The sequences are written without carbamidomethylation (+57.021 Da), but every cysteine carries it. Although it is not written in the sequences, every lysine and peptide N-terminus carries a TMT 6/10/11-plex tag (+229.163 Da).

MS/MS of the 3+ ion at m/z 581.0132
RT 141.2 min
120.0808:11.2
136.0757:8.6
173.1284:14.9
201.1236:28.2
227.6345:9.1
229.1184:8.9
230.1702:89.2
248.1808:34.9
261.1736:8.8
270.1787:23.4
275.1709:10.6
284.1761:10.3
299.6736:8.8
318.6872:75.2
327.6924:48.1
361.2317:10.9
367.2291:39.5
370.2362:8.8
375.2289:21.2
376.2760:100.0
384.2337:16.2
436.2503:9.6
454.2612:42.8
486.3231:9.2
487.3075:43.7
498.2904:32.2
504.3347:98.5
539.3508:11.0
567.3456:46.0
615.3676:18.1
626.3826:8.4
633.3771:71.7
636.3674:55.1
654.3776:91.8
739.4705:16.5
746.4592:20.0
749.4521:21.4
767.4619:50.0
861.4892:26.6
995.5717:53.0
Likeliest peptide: HSLSLLDLEQK - confident
Chemical formula: C72[13C]8H135N17[15N]2O23 | Monoisotopic mass: 1740.0187 Da | Precursor error: -0.6 ppm | Matched intensity: 91%
Fragment assignments: 173.1284 -> int. SL-CO | 201.1236 -> int. SL | 227.6345 -> b2++ | 229.1184 -> int. LD | 230.1702 -> whole tag | 275.1709 -> b3-H2O++ | 284.1761 -> b3++ | 318.6872 -> b4-H2O++ | 327.6924 -> b4++ | 367.2291 -> b1 | 375.2289 -> b5-H2O++ | 376.2760 -> y1 | 384.2337 -> b5++ | 436.2503 -> b2-H2O | 454.2612 -> b2 | 486.3231 -> y2-H2O | 487.3075 -> y2-NH3 | 498.2904 -> b7++ | 504.3347 -> y2 | 539.3508 -> a3 | 567.3456 -> b3 | 615.3676 -> y3-H2O | 626.3826 -> a4 | 633.3771 -> y3 | 636.3674 -> b4-H2O | 654.3776 -> b4 | 739.4705 -> a5 | 746.4592 -> y4 | 749.4521 -> b5-H2O | 767.4619 -> b5 | 861.4892 -> y5 | 995.5717 -> b7

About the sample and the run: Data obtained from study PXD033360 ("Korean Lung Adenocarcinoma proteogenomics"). The analysed material came from Homo sapiens. Sample details: material: lung tissue; clinical group: never-smoker lung adenocarcinoma without EGFR or ALK alteration; extract: tryptic peptides, high-pH reversed-phase fraction, global proteome; fraction: 3. Proteolytic enzyme: trypsin. Mass spectrometer Q Exactive, fragmentation HCD.